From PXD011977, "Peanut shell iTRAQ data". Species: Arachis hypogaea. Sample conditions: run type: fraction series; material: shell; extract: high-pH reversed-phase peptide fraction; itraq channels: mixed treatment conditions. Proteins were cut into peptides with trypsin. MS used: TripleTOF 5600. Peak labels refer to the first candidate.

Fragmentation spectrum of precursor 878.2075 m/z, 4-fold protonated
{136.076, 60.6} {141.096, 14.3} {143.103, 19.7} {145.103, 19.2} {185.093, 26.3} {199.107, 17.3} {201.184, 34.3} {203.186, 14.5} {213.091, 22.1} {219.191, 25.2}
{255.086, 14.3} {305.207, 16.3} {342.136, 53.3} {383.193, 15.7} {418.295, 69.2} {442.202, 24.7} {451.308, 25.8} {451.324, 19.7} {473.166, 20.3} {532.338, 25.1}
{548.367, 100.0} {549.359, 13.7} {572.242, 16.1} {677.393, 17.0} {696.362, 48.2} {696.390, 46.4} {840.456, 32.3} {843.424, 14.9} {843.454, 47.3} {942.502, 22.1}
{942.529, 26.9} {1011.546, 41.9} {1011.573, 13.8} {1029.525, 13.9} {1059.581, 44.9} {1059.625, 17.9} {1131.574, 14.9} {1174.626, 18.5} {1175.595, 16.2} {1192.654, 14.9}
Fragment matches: 451.324 -> y1, 548.367 -> y2, 1059.581 -> y7, 418.295 -> b1, 696.390 -> b3, 843.454 -> b4, 942.529 -> b5, 1011.546 -> b6-H2O, 1174.626 -> b7-H2O, 185.093 -> int. PS, 199.107 -> int. PT, 383.193 -> int. PSPT, 473.166 -> int. PDEM, 136.076 -> imm(Y)
Peptide candidates:
1) [iTRAQ8plex]-LYDFVSYPSQEPDEMVFVPSPTEPK[iTRAQ8plex] | 90%
Elemental formula: C148[13C]14H241N33[15N]2O49S | Theoretical neutral mass: 3508.7573 Da | Mass error: +12.4 ppm | Share of listed intensity explained: 50% | Cleavages seen: 7 of 24 | Residues the ladder does not order: Y2-D3, S6-V18, P19-E23